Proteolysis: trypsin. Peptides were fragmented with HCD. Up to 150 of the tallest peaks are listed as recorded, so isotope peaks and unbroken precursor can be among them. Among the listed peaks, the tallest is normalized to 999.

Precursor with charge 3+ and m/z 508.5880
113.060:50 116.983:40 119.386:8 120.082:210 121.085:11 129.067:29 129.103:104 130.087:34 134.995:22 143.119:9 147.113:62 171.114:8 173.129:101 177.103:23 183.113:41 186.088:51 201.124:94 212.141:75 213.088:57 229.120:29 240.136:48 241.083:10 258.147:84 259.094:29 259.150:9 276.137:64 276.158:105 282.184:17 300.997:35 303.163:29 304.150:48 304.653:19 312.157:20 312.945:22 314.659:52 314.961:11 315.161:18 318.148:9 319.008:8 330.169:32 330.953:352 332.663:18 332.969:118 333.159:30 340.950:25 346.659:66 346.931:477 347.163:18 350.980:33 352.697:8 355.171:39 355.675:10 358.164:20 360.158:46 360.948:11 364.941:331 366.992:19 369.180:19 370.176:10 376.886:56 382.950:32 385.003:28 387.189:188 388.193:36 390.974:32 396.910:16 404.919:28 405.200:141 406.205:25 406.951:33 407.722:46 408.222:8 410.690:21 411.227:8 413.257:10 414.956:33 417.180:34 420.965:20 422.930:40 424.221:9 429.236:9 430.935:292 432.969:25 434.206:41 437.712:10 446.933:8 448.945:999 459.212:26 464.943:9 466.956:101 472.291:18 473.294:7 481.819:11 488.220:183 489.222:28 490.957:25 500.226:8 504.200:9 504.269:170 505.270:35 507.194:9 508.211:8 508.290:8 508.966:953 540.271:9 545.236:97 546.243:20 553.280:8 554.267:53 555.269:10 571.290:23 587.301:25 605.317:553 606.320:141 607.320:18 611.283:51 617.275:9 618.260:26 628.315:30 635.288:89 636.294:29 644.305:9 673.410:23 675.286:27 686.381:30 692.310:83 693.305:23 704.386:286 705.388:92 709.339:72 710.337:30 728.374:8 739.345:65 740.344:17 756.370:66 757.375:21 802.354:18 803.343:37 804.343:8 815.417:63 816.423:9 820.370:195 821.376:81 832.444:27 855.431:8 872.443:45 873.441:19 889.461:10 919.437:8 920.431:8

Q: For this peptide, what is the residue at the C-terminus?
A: Lysine, i.e. K.

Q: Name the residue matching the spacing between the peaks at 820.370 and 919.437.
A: gap=99.067; residue=valine (V); residue mass=99.068

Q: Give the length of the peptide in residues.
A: It has 13 residues.

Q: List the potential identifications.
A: KM(+15.99)PDFGQVTVEEK
Estimated confidence: firm
Other contenders: none in contention

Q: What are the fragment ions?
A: 605.317: y5 | 704.386: y6 | 120.082: imm. F | 820.370: b7 | 387.189: y3-H2O | 488.220: b4 | 504.269: y4 | 405.200: y3 | 606.320: y5 isotope | 276.158: y2 | 129.103: y1-H2O | 545.236: internal PDFGQ | 705.388: y6 isotope | 635.288: b5 | 258.147: y2-H2O | 692.310: b6 | 821.376: b7 isotope | 212.141: b2-CH4SO | 346.659: b6^2+ | 756.370: b7-CH4SO | 276.137: b2 | 815.417: y7-NH3 | 147.113: y1 | 360.158: internal PDF | 407.722: y7-H2O^2+ | 872.443: y8-NH3 | 803.343: b7-NH3 | 388.193: y3-H2O isotope | 505.270: y4 isotope | 417.180: internal PDFG | 130.087: y1-NH3 | 330.169: internal TVE | 686.381: y6-H2O | 628.315: b6-CH4SO | 333.159: internal FGQ | 303.163: y5^2+ | 636.294: b5 isotope | 489.222: b4 isotope | 832.444: y7 | 675.286: b6-NH3 | 618.260: b5-NH3 | 459.212: internal TVEE | 406.205: y3 isotope | 587.301: y5-H2O | 571.290: b5-CH4SO | 410.690: b7^2+ | 757.375: b7-CH4SO isotope | 312.157: internal TVE-H2O | 358.164: internal VEE | 546.243: internal PDFGQ isotope | 873.441: y8-NH3 isotope | 347.163: b6^2+ isotope | 607.320: y5 2nd isotope | 802.354: b7-H2O | 121.085: imm. F isotope | 889.461: y8 | 644.305: internal PDFGQV | 424.221: b4-CH4SO | 507.194: internal M(+15.99)PDF | 617.275: b5-H2O | 816.423: y7-NH3 isotope | 259.150: y2-H2O isotope | 318.148: b5^2+ | 429.236: internal VTVE | 352.697: y6^2+ | 408.222: y7-H2O^2+ isotope | 919.437: b8 | 804.343: b7-NH3 isotope

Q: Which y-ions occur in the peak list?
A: y1, y2, y3, y4, y5, y6, y7 and y8.

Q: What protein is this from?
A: Zinc finger protein 3 (ZNF3, P17036), residues 151 to 163.

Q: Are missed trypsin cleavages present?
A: 1, namely after K1.

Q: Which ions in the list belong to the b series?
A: b2, b4, b5, b6, b7 and b8.